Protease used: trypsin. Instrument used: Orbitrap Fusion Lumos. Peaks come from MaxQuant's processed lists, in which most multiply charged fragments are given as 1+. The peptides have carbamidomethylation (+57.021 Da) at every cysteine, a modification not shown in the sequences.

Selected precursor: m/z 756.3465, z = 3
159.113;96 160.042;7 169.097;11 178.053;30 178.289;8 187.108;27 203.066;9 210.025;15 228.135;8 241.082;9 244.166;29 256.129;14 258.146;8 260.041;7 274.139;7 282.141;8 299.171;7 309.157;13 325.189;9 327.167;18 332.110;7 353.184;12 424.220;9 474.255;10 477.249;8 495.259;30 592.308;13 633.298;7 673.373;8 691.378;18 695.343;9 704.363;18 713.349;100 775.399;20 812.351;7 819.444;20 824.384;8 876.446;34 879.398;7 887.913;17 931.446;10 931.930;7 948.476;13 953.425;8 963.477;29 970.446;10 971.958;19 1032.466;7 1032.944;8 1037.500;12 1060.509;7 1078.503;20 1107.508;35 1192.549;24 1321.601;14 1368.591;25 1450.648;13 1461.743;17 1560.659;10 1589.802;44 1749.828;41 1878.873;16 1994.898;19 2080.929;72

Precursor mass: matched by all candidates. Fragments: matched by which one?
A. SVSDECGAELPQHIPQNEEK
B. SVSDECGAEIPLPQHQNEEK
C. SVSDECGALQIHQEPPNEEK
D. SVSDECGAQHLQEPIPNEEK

Option C, SVSDECGALQIHQEPPNEEK.

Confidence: 99%
Peak identities: a2 = 159.113 | b2-H2O = 169.097 | b2 = 187.108 | internal-SD = 203.066 | b3-H2O = 256.129 | y2-H2O = 258.146 | b3 = 274.139 | internal-PPN = 309.157 | internal-SDE = 332.110 | y6-H2O = 695.343 | y6 = 713.349 | y7-H2O = 824.384 | b17++ = 931.930 | y8-NH3 = 953.425 | y8 = 970.446 | y18-NH3++ = 1032.466 | y9 = 1107.508 | y12 = 1461.743 | y14 = 1589.802 | y15 = 1749.828 | y16 = 1878.873 | y18 = 2080.929